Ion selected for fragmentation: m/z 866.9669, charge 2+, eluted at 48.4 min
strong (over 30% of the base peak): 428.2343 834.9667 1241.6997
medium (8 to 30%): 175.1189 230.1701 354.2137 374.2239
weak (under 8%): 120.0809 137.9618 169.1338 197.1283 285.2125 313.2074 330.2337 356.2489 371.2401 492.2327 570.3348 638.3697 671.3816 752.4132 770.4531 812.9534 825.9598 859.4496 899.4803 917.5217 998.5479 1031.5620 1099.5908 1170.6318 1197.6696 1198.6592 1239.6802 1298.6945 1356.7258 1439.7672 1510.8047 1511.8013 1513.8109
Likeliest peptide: [TMT6plex]-M[Oxidation]DPINFVTAQPVR
Posterior probability: 0.99
Alternative assignments: none in contention
PTMs: a TMT 6/10/11-plex tag on the N-terminus and oxidation on M1; Precursor error: +0.7 ppm; Intensity explained: 81%; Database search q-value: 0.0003; Neutral mass: 1731.919 Da; Residues whose order the peaks leave open: P3-I4, A9-Q10, P11-V12
Assignments: 175.1189 y1+ | 371.2401 y3+ | 570.3348 y5+ | 671.3816 y6+ | 770.4531 y7+ | 917.5217 y8+ | 1031.5620 y9+ | 1241.6997 y11+ | 1356.7258 y12+ | 492.2327 b2+ | 354.2137 y3-NH3+ | 428.2343 b2-CH4SO+ | 638.3697 b4-CH4SO+ | 752.4132 b5-CH4SO+ | 899.4803 b6-CH4SO+ | 998.5479 b7-CH4SO+ | 1099.5908 b8-CH4SO+ | 1170.6318 b9-CH4SO+ | 1298.6945 b10-CH4SO+ | 834.9667 p-CH4SO++ | 120.0809 Imm-F | 230.1701 intact tag

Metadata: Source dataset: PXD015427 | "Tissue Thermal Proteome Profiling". Material from Rattus norvegicus was analysed. Digestion protease: trypsin. Instrument: Q Exactive; fragmentation: HCD.